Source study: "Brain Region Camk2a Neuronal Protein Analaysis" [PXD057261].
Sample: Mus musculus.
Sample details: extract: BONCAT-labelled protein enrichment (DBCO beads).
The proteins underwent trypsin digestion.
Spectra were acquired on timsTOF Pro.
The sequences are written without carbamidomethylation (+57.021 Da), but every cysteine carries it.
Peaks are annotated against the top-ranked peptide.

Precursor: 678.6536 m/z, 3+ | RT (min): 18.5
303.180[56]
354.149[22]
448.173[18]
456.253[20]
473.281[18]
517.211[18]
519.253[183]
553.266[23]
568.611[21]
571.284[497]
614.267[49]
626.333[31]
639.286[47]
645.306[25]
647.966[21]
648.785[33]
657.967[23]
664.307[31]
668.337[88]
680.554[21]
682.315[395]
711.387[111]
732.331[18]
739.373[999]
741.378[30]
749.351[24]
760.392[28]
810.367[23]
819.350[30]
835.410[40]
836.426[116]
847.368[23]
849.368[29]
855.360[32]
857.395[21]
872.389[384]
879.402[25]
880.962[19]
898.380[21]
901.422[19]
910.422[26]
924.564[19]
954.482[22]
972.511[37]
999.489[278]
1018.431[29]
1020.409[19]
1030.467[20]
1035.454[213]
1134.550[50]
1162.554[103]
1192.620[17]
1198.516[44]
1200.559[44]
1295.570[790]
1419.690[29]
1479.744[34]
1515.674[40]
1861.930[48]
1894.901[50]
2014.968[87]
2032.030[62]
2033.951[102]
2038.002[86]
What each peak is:
303.18 → y2
519.25 → y4
682.32 → y5
872.39 → y6
1035.45 → y7
1198.52 → y8
1295.57 → y9
732.33 → y11²⁺
456.25 → b4
571.28 → b5
668.34 → b6
739.37 → b7
836.43 → b8
999.49 → b9
1162.55 → b10
664.31 → y5-H2O
855.36 → y6-NH3
1018.43 → y7-NH3
639.29 → y9-H2O²⁺
1134.55 → a10
517.21 → int YYW[Trp->Kynurenin]
Call: REGIDPAPYYW[Trp->Kynurenin]YTDQR
Assignment confidence: 90%
Calculated monoisotopic mass: 2032.9279 Da
Backbone bonds with an ion: 10 of 15
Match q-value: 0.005
From protein: Asparagine--tRNA ligase, cytoplasmic (Nars1, Q8BP47)
Taxon: Mus musculus
Observed mass: 2032.939 Da